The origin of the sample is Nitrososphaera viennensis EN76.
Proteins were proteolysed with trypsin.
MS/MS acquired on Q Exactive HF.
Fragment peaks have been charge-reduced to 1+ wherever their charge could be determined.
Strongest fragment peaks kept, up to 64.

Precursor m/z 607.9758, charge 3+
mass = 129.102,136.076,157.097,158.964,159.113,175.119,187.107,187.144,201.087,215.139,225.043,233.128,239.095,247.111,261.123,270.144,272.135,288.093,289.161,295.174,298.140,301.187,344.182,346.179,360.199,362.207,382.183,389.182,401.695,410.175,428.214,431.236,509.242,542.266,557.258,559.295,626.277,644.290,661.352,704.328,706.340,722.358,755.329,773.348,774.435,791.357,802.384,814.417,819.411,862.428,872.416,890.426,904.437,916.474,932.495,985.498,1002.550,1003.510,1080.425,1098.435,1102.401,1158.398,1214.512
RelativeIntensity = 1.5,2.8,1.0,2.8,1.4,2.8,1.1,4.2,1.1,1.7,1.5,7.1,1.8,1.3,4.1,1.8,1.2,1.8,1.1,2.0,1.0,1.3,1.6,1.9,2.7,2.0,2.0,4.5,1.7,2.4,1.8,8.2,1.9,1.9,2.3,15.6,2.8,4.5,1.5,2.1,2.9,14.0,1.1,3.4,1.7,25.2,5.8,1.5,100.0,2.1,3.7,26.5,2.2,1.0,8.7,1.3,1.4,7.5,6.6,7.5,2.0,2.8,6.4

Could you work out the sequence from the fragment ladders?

The precursor m/z of 607.9758 at charge 3+ translates to a neutral mass of 1820.906 Da.

The y-ion series, read from the C-terminus, with a start of 19.018 (water plus a proton):
y1 175.119: +156.101 = R
y2 289.161: +114.042 = N
y3 360.199: +71.038 = A
y4 431.236: +71.037 = A
y5 559.295: +128.059 = Q
y6 722.358: +163.063 = Y
y7 819.411: +97.053 = P
y8 932.495: +113.084 = L/I
Step from the last y ion to MH+: 889.42 = an open gap

Stepping through the b ions from the N-terminus, beginning from a proton (1.007):
b? 428.214: +427.207 = an open gap
b? 557.258: +129.044 = E
b? 644.290: +87.032 = S
b? 791.357: +147.067 = F
b? 890.426: +99.069 = V
b? 1003.510: +113.084 = L/I

From these steps alone: [gap 427.207]ESFVLPYQAANR. I and L are not distinguished.

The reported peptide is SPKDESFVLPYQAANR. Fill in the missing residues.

427.207 = SPKD (calculated 427.207)
Total: 1820.906 Da calculated, 1820.906 Da from the precursor.

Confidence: secure
Peak identities:
175.119: y1
289.161: y2
360.199: y3
431.236: y4
559.295: y5
722.358: y6
819.411: y7
932.495: y8
157.097: b3++
428.214: b4
557.258: b5
644.290: b6
791.357: b7
890.426: b8
1003.510: b9
272.135: y2-NH3
542.266: y5-NH3
802.384: y7-NH3
401.695: y7-NH3++
295.174: b3-H2O
626.277: b6-H2O
773.348: b7-H2O
872.416: b8-H2O
985.498: b9-H2O
862.428: a8
233.128: internal PY-CO
261.123: internal PY
389.182: internal PYQ
704.328: internal PKDESF
136.076: immonium Y